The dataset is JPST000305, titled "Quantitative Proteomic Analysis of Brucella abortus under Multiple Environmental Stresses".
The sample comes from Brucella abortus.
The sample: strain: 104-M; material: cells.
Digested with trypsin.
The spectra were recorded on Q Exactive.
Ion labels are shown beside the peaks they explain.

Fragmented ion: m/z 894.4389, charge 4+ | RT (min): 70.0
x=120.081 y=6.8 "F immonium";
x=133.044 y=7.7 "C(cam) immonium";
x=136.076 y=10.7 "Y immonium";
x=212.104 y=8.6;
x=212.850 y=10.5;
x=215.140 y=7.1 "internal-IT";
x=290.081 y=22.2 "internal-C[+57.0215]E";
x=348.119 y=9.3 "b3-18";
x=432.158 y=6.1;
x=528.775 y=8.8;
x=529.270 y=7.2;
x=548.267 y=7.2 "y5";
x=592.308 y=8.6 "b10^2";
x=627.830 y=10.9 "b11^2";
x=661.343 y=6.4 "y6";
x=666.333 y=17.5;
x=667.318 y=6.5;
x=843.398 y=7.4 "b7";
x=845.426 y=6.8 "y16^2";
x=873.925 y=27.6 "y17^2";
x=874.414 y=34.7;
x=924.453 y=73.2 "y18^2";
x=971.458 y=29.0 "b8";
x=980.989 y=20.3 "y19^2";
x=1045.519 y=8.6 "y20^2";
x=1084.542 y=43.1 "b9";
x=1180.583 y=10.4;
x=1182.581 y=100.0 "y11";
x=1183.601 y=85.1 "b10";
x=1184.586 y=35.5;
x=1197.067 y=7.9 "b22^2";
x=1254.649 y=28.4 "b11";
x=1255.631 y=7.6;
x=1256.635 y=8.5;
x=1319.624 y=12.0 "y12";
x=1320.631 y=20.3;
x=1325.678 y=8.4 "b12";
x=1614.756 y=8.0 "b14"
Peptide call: DSYLNIHQIVAAC[+57.0215]EITGADAIHPGYGFLSENAK (confidence 90%)
Formula: C158H240N42O51S; Backbone bonds with an ion: 15 of 32; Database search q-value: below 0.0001; Neutral mass: 3573.726 Da; Residues the ladder does not order: D1-H7, A18-I21, P23-F27, S29-K33